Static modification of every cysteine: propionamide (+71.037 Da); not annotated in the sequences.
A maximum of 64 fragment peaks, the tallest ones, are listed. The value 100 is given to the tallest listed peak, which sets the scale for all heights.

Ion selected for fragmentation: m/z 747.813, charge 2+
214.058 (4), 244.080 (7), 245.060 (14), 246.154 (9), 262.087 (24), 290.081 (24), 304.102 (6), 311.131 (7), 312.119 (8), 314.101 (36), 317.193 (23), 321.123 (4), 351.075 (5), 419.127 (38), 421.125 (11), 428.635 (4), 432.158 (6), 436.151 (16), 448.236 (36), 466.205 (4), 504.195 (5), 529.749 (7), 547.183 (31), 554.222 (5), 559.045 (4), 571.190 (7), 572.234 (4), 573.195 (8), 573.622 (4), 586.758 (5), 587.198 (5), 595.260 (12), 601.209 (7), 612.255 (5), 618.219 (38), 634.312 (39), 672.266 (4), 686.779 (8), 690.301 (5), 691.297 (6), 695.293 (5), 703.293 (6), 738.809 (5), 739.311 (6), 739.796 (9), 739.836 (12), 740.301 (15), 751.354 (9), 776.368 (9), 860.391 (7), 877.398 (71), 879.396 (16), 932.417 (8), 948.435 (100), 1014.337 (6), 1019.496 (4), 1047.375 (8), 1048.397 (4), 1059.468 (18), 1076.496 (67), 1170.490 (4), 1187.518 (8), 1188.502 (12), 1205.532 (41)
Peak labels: y2 246.154; a2 262.087; b2 290.081; y3 317.193; b3 419.127; internal-CEQ 432.158; y4 448.236; y8-NH3++ 466.205; y9-H2O++ 529.749; b4 547.183; b5 618.219; y5 634.312; y11++ 690.301; precursor-H2O++ 738.809; precursor-H2O++ isotope 739.311; y7 877.398; y8 948.435; b8 1047.375; y9-NH3 1059.468; y9 1076.496; y10-H2O 1187.518; y10-NH3 1188.502; y10 1205.532
Proposed peptide: DCEQAENWMAAR, confident
Chemical formula: C60H91N19O22S2
Theoretical neutral mass: 1493.6027 Da
Share of listed intensity explained: 66%
Cleavages seen: 9 of 11
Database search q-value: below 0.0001
Protein match: Spectrin alpha chain, non-erythrocytic 1 (SPTAN1, Q13813)
Residues: 1453-1464
Species: Homo sapiens
Precursor neutral mass: 1493.611 Da
Residues the ladder does not order: E6-N7, A11-R12

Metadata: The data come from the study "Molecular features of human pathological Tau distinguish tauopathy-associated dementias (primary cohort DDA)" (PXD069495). The sample originates from Homo sapiens. Recorded for this sample: material: cerebral cortex; clinical group: Alzheimer disease; extract: sarkosyl-insoluble fraction. Digestion was done with trypsin. For these measurements the instrument was timsTOF Pro.